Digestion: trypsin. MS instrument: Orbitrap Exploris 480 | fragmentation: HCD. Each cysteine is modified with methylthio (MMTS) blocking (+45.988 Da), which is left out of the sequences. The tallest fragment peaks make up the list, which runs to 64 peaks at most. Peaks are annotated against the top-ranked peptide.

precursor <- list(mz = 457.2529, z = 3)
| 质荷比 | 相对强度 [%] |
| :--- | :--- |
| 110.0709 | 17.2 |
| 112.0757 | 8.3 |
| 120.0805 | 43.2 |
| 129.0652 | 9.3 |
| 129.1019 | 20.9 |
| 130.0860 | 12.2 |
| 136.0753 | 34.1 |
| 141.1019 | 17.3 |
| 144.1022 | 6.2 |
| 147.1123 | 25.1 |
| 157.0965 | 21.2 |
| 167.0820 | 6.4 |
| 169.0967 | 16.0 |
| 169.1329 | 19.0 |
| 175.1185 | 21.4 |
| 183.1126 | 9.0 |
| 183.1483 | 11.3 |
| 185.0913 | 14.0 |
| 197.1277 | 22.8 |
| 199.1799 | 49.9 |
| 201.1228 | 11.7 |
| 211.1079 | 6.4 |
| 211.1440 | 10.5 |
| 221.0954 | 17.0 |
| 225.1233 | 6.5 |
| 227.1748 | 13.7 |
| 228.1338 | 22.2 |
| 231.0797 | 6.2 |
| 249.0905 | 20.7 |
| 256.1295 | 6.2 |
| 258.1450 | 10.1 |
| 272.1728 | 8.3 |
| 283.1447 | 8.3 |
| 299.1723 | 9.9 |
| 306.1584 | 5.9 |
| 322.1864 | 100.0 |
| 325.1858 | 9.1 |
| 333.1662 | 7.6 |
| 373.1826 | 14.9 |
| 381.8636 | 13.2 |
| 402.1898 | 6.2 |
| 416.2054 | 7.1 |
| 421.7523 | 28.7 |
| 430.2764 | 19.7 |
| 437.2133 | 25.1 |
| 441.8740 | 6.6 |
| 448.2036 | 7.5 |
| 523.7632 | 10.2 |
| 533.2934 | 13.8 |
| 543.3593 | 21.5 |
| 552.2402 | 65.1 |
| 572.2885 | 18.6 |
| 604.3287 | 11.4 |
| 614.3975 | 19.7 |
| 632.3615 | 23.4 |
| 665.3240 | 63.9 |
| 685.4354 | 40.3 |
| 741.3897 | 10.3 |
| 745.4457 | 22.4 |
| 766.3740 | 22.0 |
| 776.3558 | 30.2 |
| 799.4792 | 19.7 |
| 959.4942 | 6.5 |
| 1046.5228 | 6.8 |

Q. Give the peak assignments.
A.
ion	m/z
y1	147.1123
y6	604.3287
y7	741.3897
y9	959.4942
y10	1046.5228
y10 2+	523.7632
y11 2+	572.2885
y11 3+	381.8636
b2	227.1748
y1-H2O	129.1019
y1-NH3	130.0860
y2-H2O	258.1450
a2	199.1799
imm. H	110.0709
imm. F	120.0805

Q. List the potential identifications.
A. LLPSAFHGTGLEK 0.99